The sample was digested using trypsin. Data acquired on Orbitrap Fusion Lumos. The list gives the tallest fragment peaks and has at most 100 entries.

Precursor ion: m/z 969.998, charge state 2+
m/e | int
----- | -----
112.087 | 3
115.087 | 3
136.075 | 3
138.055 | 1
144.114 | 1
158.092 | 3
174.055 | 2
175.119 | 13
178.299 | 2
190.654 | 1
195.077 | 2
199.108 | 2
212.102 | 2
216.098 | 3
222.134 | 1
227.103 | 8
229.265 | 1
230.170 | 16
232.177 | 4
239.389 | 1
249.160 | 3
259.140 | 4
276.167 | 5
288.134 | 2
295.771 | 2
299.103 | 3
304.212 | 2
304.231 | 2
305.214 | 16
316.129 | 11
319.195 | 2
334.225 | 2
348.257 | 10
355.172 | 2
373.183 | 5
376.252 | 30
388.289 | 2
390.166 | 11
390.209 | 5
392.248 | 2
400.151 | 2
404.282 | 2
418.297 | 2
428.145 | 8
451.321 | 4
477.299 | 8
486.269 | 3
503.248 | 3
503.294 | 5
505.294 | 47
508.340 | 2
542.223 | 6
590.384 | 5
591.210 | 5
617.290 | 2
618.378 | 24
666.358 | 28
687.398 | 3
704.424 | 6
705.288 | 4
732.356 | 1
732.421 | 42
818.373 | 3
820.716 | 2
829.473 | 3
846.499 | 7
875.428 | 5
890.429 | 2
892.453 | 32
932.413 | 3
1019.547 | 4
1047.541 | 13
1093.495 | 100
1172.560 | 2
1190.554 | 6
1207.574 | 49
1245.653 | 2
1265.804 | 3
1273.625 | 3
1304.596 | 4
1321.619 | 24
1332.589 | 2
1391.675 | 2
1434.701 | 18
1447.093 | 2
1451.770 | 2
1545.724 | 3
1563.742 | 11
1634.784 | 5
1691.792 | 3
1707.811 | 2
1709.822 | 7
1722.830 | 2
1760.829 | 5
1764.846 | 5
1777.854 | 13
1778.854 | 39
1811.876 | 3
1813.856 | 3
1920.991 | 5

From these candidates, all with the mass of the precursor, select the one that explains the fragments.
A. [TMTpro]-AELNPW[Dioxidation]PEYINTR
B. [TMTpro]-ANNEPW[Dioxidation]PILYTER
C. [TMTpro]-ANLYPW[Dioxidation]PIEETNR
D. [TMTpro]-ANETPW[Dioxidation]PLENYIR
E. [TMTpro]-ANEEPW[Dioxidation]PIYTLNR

A, which is [TMTpro]-AELNPW[Dioxidation]PEYINTR. Matched fragment ions of the b and y series: 16 for A, 4 for B, 5 for C, 5 for D and 7 for E.

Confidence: probable, 90%
Peak labels: 112.087: R-NH3 immonium | 136.075: Y immonium | 158.092: y1-NH3 | 175.119: y1 | 199.108: internal PE-CO | 212.102: internal NP | 216.098: internal NT | 227.103: internal PE | 259.140: y2-NH3 | 276.167: y2 | 288.134: internal PW[Dioxidation]-CO | 305.214: tag ion | 316.129: internal PW[Dioxidation] | 348.257: a1 | 373.183: y3-NH3 | 376.252: b1 | 390.166: internal PEY | 390.209: y3 | 477.299: a2 | 486.269: y4-NH3 | 503.248: internal PEYI | 503.294: y4 | 505.294: b2 | 542.223: internal PW[Dioxidation]PE | 590.384: a3 | 617.290: internal PEYIN | 618.378: b3 | 666.358: y5 | 704.424: a4 | 705.288: internal PW[Dioxidation]PEY | 732.421: b4 | 818.373: internal PW[Dioxidation]PEYI | 829.473: b5 | 875.428: y7-NH3 | 892.453: y7 | 1019.547: a6 | 1047.541: b6 | 1093.495: y8-NH3 | 1190.554: y9-NH3 | 1207.574: y9 | 1304.596: y10-NH3 | 1321.619: y10 | 1434.701: y11 | 1545.724: y12-H2O | 1563.742: y12